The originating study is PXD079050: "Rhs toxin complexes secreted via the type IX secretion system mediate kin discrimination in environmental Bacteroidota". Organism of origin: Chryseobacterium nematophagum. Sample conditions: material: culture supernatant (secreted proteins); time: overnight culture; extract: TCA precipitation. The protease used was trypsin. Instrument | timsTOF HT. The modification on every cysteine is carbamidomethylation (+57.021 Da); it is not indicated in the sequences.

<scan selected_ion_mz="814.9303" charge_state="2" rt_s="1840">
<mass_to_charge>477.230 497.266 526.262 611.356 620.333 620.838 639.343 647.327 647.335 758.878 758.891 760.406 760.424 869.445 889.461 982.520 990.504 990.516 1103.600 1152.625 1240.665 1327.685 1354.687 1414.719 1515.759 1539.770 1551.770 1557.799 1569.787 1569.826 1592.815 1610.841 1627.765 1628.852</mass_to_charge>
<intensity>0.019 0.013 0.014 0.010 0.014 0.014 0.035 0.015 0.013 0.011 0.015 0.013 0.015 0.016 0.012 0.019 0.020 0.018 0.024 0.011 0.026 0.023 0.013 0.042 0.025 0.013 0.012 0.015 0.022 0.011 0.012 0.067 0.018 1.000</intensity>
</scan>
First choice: ITSSHLTELGLSDQK
Confidence: 99%
Calculated monoisotopic mass: 1627.8417 Da | Error: +2.7 ppm | Cleavages seen: 12 of 14 | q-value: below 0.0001 | Neutral mass: 1627.846 Da
Fragment annotation: 477.230 -> y4+, 647.335 -> y6+ +GL, 760.424 -> y7+ +L, 889.461 -> y8+ +E, 990.516 -> y9+ +T, 1103.600 -> y10+ +L, 1240.665 -> y11+ +H, 620.838 -> y11++, 1327.685 -> y12+ +S, 1414.719 -> y13+ +S, 1515.759 -> y14+ +T, 526.262 -> b5+, 639.343 -> b6+ +L, 869.445 -> b8+ +TE, 982.520 -> b9+ +L, 1152.625 -> b11+ +GL, 620.333 -> b12++ +S, 1354.687 -> b13+ +D, 611.356 -> a6+, 1628.852 -> prec+